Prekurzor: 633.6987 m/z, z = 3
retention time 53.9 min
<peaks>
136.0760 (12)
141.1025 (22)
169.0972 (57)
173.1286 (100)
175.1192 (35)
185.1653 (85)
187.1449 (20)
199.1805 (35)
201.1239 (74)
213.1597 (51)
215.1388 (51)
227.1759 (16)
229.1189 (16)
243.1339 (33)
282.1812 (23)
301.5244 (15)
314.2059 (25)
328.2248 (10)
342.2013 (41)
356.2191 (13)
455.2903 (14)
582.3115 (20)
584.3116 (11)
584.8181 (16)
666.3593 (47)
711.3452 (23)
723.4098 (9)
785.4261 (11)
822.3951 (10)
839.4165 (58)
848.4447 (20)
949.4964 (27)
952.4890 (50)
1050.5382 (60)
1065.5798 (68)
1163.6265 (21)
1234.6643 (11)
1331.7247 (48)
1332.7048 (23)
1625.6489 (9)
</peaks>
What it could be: {"LVELIPALTTSEETVKR": 0.99}
PTMs: none | Molecular formula: C84H147N21O28 | Mass error: +1.0 ppm | Bonds covered: 10 of 16 | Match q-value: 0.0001 | Measured neutral mass: 1898.074 Da
Peaks accounted for:
<peaks>
136.0760 (12) (n/a)
141.1025 (22) (n/a)
169.0972 (57) (n/a)
173.1286 (100) (n/a)
175.1192 (35) (y1)
185.1653 (85) (a2)
187.1449 (20) (n/a)
199.1805 (35) (n/a)
201.1239 (74) (n/a)
213.1597 (51) (b2)
215.1388 (51) (n/a)
227.1759 (16) (n/a)
229.1189 (16) (n/a)
243.1339 (33) (n/a)
282.1812 (23) (int. IPA)
301.5244 (15) (n/a)
314.2059 (25) (a3)
328.2248 (10) (n/a)
342.2013 (41) (b3)
356.2191 (13) (int. ELI)
455.2903 (14) (b4)
582.3115 (20) (y10++)
584.3116 (11) (n/a)
584.8181 (16) (n/a)
666.3593 (47) (y12++)
711.3452 (23) (n/a)
723.4098 (9) (n/a)
785.4261 (11) (n/a)
822.3951 (10) (n/a)
839.4165 (58) (n/a)
848.4447 (20) (y7)
949.4964 (27) (y8)
952.4890 (50) (n/a)
1050.5382 (60) (y9)
1065.5798 (68) (n/a)
1163.6265 (21) (y10)
1234.6643 (11) (y11)
1331.7247 (48) (y12)
1332.7048 (23) (n/a)
1625.6489 (9) (n/a)
</peaks>

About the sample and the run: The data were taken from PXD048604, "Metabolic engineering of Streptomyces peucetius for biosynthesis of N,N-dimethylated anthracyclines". Material from Streptomyces peucetius subsp. caesius was analysed. Proteolysis was carried out with trypsin. The mass spectrometer used was Q Exactive HF, with HCD as the fragmentation method.